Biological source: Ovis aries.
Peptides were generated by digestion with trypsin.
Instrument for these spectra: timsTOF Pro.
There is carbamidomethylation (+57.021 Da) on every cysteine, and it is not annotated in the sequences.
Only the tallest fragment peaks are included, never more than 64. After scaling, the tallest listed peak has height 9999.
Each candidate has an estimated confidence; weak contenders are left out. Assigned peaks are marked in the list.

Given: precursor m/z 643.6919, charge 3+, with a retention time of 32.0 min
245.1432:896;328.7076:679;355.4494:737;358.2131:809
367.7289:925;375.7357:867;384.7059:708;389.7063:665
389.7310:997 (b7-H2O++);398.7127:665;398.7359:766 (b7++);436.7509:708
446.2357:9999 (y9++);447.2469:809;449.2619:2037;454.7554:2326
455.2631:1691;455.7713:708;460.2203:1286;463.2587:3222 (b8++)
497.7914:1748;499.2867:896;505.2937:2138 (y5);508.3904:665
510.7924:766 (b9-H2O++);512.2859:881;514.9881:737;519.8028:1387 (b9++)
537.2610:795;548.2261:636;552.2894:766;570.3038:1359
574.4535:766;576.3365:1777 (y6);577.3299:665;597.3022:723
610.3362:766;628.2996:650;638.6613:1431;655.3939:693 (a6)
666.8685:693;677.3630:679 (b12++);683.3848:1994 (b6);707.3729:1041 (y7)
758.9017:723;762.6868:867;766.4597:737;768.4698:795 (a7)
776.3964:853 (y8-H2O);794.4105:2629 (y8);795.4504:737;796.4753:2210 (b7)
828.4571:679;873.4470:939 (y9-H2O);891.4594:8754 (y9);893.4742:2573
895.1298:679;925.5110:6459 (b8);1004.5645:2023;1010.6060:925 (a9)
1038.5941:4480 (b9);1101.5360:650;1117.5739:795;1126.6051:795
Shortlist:
#1 LTRQPSIELPSMAVASTK (prob. 0.90)
Mods: none; Formula: C83H145N23O27S; Monoisotopic mass: 1928.0401 Da; Backbone bonds with an ion: 8 of 17; Precursor neutral mass: 1928.054 Da; Residues the ladder does not order: L1-S6, V14-K18